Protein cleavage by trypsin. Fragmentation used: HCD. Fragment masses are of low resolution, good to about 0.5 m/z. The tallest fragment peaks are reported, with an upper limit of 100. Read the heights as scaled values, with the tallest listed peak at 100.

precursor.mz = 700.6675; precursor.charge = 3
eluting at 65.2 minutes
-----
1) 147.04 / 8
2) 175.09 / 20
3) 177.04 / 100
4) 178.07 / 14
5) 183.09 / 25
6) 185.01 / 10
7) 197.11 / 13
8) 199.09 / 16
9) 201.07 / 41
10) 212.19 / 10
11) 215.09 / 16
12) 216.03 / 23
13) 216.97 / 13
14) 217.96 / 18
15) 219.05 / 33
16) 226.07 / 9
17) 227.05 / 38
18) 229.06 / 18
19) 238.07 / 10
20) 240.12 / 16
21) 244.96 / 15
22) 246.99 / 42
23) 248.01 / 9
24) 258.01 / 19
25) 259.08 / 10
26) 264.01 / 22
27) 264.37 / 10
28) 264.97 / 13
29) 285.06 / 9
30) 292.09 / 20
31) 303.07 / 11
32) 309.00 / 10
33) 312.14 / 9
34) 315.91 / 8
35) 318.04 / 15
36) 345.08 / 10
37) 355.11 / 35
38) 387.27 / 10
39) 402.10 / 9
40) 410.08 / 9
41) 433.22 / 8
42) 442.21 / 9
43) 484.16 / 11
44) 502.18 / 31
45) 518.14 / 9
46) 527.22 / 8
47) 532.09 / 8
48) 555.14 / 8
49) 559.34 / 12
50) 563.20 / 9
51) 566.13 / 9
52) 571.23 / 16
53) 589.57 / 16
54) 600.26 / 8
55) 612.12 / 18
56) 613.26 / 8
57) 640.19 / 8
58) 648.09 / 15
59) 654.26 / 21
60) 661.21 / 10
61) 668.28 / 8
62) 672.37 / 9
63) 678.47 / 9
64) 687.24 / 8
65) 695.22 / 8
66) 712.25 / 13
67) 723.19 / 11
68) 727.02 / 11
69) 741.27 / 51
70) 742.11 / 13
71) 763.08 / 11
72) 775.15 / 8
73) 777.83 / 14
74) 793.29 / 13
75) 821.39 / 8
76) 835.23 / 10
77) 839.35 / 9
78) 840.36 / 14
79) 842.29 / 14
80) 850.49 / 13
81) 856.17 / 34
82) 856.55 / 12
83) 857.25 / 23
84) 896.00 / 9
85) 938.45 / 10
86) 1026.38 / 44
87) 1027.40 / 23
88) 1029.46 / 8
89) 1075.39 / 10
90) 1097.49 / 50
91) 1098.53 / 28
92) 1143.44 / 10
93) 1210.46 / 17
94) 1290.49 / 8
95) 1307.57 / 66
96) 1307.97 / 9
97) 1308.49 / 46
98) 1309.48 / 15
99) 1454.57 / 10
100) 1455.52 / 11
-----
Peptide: (cam)-FSPEKFPLAGLDENYC(cam)R
Assignment confidence: 70%
Observed mass: 2098.981 Da
What each peak is:
147.04	b2++
175.09	y1
177.04	a1
264.01	a2
292.09	b2
502.18	b8++
518.14	b4
612.12	y4
613.26	y4 isotope
654.26	y11++
741.27	y5
742.11	y5 isotope
793.29	b6
856.55	y14++
1026.38	y8
1027.40	y8 isotope
1097.49	y9
1098.53	y9 isotope
1210.46	y10
1307.57	y11
1454.57	y12
1455.52	y12 isotope